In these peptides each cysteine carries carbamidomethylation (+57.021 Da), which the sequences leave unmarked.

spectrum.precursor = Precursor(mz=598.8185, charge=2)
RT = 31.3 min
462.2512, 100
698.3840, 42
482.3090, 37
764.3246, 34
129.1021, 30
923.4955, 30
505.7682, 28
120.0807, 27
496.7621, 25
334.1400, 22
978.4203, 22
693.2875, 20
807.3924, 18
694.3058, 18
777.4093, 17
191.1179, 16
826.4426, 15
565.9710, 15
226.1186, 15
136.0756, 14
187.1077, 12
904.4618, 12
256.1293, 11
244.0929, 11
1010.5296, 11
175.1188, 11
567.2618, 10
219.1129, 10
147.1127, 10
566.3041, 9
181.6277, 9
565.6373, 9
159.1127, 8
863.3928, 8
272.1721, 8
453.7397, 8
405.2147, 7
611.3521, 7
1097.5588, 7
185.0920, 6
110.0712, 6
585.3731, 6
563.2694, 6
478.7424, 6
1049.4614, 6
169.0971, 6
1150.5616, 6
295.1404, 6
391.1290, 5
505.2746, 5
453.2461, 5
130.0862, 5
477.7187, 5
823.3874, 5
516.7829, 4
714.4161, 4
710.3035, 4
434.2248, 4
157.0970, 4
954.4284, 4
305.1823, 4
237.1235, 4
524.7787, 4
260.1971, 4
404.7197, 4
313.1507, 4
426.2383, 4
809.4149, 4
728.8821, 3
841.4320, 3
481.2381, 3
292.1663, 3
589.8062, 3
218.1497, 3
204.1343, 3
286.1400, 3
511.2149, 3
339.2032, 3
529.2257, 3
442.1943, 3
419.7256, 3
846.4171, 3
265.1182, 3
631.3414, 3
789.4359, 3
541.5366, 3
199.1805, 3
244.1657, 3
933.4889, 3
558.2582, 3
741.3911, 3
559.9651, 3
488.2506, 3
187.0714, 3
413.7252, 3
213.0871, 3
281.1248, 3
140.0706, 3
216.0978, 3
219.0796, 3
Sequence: VSSPQSEPLPR
Confidence: confident
Lower-ranked matches: none found
Modified residues: none; Mass error: +2.3 ppm; Share of listed intensity explained: 45%; Backbone bonds with an ion: 9 of 10; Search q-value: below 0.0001; Measured neutral mass: 1195.622 Da; Residues the ladder does not order: P8-L9
Identified fragments: int SP-CO (157.0970); a2 (159.1127); b2-H2O (169.0971); y1 (175.1188); int SP (185.0920); b2 (187.1077); int QS (216.0978); int PQ (226.1186); b3-H2O (256.1293); y2 (272.1721); int SPQ-H2O (295.1404); int SPQ (313.1507); y7-H2O^2 (404.7197); y7-NH3^2 (405.2147); y7^2 (413.7252); int PQSE (442.1943); y8-H2O^2 (453.2461); y8-NH3^2 (453.7397); y8^2 (462.2512); b5-H2O (481.2381); y4 (482.3090); y9-H2O^2 (496.7621); y9^2 (505.7682); y5 (611.3521); y6 (698.3840); y7-NH3 (809.4149); y7 (826.4426); y8 (923.4955); y9 (1010.5296); y10 (1097.5588)
Probable co-eluting peptide: YKDGTELELK, charge 2, m/z 598.32; its peaks: y1 (147.1127); y2 (260.1971); b2 (292.1663); b6 (694.3058); y7 (789.4359); b7 (807.3924); y8 (904.4618)

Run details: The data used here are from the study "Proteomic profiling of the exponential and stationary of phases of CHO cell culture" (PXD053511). The biological source of the sample is Cricetulus griseus. Experimental condition: strain: CHO-K1GS (non-antibody producing); material: cell pellet; medium: CD FortiCHO with 4 mM L-glutamine; treatment: cycloheximide before harvest; dose: 100 µg/ml for 5 min; time: 96 h (exponential phase). Cleavage enzyme: trypsin. The mass spectrometer used was Orbitrap Eclipse, with HCD as the fragmentation method.